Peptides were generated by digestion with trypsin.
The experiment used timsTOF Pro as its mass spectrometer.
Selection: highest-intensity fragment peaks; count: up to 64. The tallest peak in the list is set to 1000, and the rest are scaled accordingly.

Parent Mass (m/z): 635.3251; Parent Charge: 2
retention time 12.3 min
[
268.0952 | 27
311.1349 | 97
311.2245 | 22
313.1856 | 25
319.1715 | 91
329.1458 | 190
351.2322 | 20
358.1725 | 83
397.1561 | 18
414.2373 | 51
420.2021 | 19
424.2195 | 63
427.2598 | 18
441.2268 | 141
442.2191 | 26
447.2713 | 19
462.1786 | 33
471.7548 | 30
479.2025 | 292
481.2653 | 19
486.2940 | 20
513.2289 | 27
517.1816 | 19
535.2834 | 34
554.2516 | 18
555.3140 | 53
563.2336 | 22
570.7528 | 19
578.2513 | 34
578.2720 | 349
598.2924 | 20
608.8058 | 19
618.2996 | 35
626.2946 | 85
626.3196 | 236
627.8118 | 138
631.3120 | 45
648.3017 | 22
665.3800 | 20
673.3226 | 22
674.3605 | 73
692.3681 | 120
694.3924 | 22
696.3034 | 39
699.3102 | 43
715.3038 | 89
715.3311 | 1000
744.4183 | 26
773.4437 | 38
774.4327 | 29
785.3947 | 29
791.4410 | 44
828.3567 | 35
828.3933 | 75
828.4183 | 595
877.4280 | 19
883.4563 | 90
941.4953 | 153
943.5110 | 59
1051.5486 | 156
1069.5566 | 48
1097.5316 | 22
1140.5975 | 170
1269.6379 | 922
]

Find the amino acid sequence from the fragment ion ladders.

Precursor m/z 635.3251 at 2+ works out to 1268.636 Da neutral mass.

y ions, from the C-terminus, starting at water plus a proton (19.018):
y 319.1715: +300.1537 = an unassigned stretch
y 479.2025: +160.0310 = C(+57.02)
y 578.2720: +99.0695 = V
y 715.3311: +137.0591 = H
y 828.4183: +113.0872 = L/I
y 941.4953: +113.0770 = L/I
y 1069.5566: +128.0613 = Q
y 1140.5975: +71.0409 = A
Interval from the last y ion to the full peptide (MH+): 129.05 = E

b series (read from the N-terminus; start 1.007, a proton):
b 329.1458: +328.1385 = an unassigned stretch
b 555.3140: +226.1682 = tentatively L/I + L/I
b 692.3681: +137.0541 = H
b 791.4410: +99.0729 = V

Partial sequence: EAQLLHVC(cam)<300.1537>. L is written for L/I.

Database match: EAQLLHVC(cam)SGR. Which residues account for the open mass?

300.1537 = SGR (calculated 300.155)
Calculated mass 1268.630 Da; observed 1268.636 Da.

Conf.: 99%
Peaks accounted for:
| m/z | ion |
|---|---|
| 319.1715 | y3 |
| 479.2025 | y4 |
| 578.2720 | y5 |
| 715.3311 | y6 |
| 358.1725 | y6(2+) |
| 828.4183 | y7 |
| 941.4953 | y8 |
| 1069.5566 | y9 |
| 535.2834 | y9(2+) |
| 1140.5975 | y10 |
| 329.1458 | b3 |
| 555.3140 | b5 |
| 692.3681 | b6 |
| 791.4410 | b7 |
| 462.1786 | y4-17 |
| 1051.5486 | y9-18 |
| 311.1349 | b3-18 |
| 424.2195 | b4-18 |
| 674.3605 | b6-18 |
| 626.3196 | precursor-18(2+) |
| 1269.6379 | precursor |
| 313.1856 | int AQL |